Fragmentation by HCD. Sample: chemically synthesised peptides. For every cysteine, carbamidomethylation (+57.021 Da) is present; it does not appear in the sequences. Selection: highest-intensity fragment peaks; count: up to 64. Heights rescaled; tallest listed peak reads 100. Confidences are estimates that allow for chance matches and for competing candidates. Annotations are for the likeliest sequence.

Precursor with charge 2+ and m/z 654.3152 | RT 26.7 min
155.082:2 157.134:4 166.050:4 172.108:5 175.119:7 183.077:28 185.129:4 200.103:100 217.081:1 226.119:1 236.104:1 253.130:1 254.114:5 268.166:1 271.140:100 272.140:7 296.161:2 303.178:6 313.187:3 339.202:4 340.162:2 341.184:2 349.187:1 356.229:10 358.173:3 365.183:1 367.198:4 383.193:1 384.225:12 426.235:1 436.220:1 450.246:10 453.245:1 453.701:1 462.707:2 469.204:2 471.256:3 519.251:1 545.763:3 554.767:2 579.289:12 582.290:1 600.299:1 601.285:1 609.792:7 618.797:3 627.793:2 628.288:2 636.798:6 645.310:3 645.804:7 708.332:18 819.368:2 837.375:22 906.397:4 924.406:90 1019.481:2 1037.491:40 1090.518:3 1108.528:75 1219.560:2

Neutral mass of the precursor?
Taking the proton mass 1.00728 off the m/z and then multiplying by 2 gives 1306.616 Da.

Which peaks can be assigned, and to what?
175.12 = y1, 303.18 = y2, 450.25 = y3, 579.29 = y4, 708.33 = y5, 837.38 = y6, 924.41 = y7, 462.71 = y7++, 1037.49 = y8, 519.25 = y8++, 1108.53 = y9, 554.77 = y9++, 618.80 = y10++, 200.10 = b2, 271.14 = b3, 384.23 = b4, 471.26 = b5, 600.30 = b6, 819.37 = y6-H2O, 906.40 = y7-H2O, 453.70 = y7-H2O++, 1019.48 = y8-H2O, 1090.52 = y9-H2O, 545.76 = y9-H2O++, 1219.56 = y10-NH3, 609.79 = y10-H2O++, 183.08 = b2-NH3, 253.13 = b3-H2O, 254.11 = b3-NH3, 367.20 = b4-NH3, 453.25 = b5-H2O, 582.29 = b6-H2O, 172.11 = a2, 356.23 = a4, 645.31 = parent-H2O++, 645.80 = parent-NH3++, 157.13 = AL-CO internal, 185.13 = AL internal, 217.08 = SE internal, 313.19 = QAL internal

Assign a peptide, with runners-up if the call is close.
AQALSEEEFQR, high

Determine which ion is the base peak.
The signal at m/z 200.103 is annotated b2: the first 2 residues (AQ), charge 1+.

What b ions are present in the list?
b2, b3, b4, b5 and b6.